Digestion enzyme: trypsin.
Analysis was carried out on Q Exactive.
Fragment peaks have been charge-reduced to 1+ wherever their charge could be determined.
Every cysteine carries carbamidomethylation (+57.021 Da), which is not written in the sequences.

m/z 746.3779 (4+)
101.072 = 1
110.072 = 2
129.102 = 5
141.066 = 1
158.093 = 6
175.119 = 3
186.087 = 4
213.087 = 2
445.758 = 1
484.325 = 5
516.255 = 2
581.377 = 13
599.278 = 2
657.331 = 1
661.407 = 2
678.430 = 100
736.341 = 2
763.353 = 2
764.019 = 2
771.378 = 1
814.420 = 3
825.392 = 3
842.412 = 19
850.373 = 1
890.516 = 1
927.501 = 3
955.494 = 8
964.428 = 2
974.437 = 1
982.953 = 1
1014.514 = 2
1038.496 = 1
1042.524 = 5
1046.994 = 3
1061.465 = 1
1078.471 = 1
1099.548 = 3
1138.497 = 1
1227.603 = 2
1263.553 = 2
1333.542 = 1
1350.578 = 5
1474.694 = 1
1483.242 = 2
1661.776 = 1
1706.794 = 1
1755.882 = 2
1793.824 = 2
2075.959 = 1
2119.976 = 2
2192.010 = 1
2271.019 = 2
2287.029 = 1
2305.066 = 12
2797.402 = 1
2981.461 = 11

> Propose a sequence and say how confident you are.
NASSRPASAISGQNNNHSGNKPDPPPVLR, probability 0.99

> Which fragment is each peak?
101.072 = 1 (immonium Q)
110.072 = 2 (immonium H)
129.102 = 5 (?)
141.066 = 1 (?)
158.093 = 6 (a(2))
175.119 = 3 (y(1))
186.087 = 4 (b(2))
213.087 = 2 (int. PD)
445.758 = 1 (y(8)^2+)
484.325 = 5 (y(4))
516.255 = 2 (b(5))
581.377 = 13 (y(5))
599.278 = 2 (?)
657.331 = 1 (?)
661.407 = 2 (y(6)-NH3)
678.430 = 100 (y(6))
736.341 = 2 (?)
763.353 = 2 (?)
764.019 = 2 (?)
771.378 = 1 (b(8))
814.420 = 3 (a(9))
825.392 = 3 (b(9)-NH3)
842.412 = 19 (b(9))
850.373 = 1 (?)
890.516 = 1 (y(8))
927.501 = 3 (a(10))
955.494 = 8 (b(10))
964.428 = 2 (?)
974.437 = 1 (b(20)-NH3^2+)
982.953 = 1 (b(20)^2+)
1014.514 = 2 (?)
1038.496 = 1 (?)
1042.524 = 5 (b(11))
1046.994 = 3 (b(21)^2+)
1061.465 = 1 (?)
1078.471 = 1 (?)
1099.548 = 3 (b(12))
1138.497 = 1 (?)
1227.603 = 2 (b(13))
1263.553 = 2 (?)
1333.542 = 1 (?)
1350.578 = 5 (?)
1474.694 = 1 (?)
1483.242 = 2 (?)
1661.776 = 1 (?)
1706.794 = 1 (b(17))
1755.882 = 2 (y(16))
1793.824 = 2 (b(18))
2075.959 = 1 (b(21)-NH3)
2119.976 = 2 (?)
2192.010 = 1 (?)
2271.019 = 2 (?)
2287.029 = 1 (?)
2305.066 = 12 (b(23))
2797.402 = 1 (y(27))
2981.461 = 11 (?)

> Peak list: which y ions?
y1, y4, y5, y6, y8, y16 and y27.

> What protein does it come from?
Ensconsin (MAP7, Q14244), residues 34 to 62.